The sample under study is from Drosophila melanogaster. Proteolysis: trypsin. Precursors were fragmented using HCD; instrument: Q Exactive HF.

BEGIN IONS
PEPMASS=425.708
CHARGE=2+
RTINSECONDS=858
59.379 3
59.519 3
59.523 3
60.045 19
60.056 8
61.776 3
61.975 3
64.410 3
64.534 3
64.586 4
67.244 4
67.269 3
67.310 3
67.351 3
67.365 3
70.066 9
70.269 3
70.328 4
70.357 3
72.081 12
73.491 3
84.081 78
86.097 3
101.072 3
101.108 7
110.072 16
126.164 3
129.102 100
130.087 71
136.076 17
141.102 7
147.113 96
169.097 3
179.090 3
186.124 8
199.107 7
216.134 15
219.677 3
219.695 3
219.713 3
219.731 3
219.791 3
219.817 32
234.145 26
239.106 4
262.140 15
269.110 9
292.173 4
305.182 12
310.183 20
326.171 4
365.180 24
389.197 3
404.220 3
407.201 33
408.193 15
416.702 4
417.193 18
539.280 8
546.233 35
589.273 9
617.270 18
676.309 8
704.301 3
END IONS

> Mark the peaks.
{"147.113": "y1", "234.145": "y2", "305.182": "y3", "417.193": "b3", "546.233": "b4", "617.270": "b5", "704.301": "b6", "129.102": "y1-H2O", "130.087": "y1-NH3", "216.134": "y2-H2O", "389.197": "a3", "589.273": "a5", "676.309": "a6", "416.702": "precursor-H2O^2+", "60.045": "imm S", "84.081": "imm K-NH3", "101.108": "imm K"}

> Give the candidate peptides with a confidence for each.
RMEEASK (confidence 95%)

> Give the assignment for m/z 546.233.
m/z 546.233 corresponds to b4, i.e. the first 4 residues (RMEE), charge 1+.

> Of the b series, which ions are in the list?
b3, b4, b5 and b6.